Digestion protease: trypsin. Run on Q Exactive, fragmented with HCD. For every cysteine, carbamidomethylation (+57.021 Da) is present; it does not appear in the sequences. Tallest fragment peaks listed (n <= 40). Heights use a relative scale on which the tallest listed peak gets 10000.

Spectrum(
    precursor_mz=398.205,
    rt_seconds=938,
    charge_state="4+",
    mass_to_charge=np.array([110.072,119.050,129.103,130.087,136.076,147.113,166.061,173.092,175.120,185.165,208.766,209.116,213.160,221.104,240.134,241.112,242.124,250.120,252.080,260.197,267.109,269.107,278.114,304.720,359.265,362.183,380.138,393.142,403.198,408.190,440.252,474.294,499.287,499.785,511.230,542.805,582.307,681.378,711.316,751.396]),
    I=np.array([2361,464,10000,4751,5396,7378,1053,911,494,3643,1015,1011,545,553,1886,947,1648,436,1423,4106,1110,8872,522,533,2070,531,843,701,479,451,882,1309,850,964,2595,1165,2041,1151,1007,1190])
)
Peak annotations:
147.113	y1+
260.197	y2+
359.265	y3+
474.294	y4+
751.396	y6+
440.252	y7++
269.107	b2+
511.230	b4+
711.316	b6+
129.103	y1-H2O+
130.087	y1-NH3+
380.138	b3-H2O+
241.112	a2+
185.165	int(VI-CO)
213.160	int(VI)
250.120	int(NY-CO)
267.109	int(HE)
278.114	int(NY)
393.142	int(NYD)
110.072	immonium H
136.076	immonium Y
Assignment: MHELAEKNYDVIK
Confidence: near certain
Monoisotopic mass: 1588.7919 Da | Explained intensity: 77% | Bond coverage: 8 of 12